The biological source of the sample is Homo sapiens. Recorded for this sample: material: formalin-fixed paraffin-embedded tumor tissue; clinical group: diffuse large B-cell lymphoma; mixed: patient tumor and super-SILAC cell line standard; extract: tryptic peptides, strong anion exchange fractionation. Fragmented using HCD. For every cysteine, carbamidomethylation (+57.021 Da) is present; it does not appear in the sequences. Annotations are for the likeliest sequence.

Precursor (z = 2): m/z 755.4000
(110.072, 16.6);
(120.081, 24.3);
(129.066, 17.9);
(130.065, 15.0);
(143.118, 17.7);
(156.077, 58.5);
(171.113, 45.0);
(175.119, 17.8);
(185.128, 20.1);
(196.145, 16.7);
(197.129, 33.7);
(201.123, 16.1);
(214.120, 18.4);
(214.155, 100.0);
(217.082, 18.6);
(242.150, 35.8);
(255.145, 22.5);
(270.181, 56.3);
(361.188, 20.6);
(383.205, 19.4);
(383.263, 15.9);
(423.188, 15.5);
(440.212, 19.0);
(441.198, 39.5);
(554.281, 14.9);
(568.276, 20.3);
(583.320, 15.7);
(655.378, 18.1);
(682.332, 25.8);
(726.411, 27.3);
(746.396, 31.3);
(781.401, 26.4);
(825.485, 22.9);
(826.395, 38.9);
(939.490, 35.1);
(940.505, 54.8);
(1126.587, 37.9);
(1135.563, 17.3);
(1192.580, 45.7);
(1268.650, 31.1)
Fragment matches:
156.077 → y1
255.145 → y2
383.205 → y3
583.320 → y5
939.490 → y8
1268.650 → y11
242.150 → b2
440.212 → b4-H2O
441.198 → b4-NH3
554.281 → b5-NH3
214.155 → a2
746.396 → precursor-H2O(2+)
201.123 → int. SI
217.082 → int. TD
110.072 → imm. H
Best candidate: QITDLLDQSIQVH
Certainty: 0.99
Elemental formula: C65H108N18O23
Error: +1.3 ppm
Bonds covered: 6 of 12
Protein match: Lipopolysaccharide-responsive and beige-like anchor protein (LRBA, P50851)
Species: Homo sapiens
Residues whose order the peaks leave open: Q1-I2, T3-L5, L6-Q8, S9-I10